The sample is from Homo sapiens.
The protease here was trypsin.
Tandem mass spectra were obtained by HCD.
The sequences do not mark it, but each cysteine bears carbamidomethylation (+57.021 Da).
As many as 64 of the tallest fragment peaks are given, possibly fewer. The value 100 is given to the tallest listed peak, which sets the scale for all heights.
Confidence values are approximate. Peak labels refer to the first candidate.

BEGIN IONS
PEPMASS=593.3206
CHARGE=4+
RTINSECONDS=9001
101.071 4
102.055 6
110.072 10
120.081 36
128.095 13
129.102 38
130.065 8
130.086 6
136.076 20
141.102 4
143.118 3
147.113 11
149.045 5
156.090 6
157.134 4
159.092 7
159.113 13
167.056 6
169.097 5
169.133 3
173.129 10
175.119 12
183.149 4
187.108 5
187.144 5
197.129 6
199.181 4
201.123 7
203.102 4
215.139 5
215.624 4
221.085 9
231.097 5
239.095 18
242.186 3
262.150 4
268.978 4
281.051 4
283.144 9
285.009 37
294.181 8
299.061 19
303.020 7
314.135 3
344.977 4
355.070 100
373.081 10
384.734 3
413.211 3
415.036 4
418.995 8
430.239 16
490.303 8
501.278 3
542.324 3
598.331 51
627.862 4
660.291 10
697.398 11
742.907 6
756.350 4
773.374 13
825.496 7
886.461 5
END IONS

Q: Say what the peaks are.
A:
175.119: y1
262.150: y2
430.239: y4
215.624: y4++
501.278: y5
598.331: y6
697.398: y7
825.496: y8
627.862: y13++
742.907: y15++
660.291: b5
773.374: b6
886.461: b7
413.211: y4-NH3
756.350: b6-NH3
102.055: immonium E
159.092: immonium W

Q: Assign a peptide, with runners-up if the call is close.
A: KNWCALITETAGSLKVPAPASR (0.99)

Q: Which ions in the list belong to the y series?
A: y1, y2, y4, y5, y6, y7, y8, y13 and y15.

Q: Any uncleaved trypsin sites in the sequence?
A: 2 missed: after K1 and K15.

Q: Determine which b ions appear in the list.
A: b5, b6 and b7.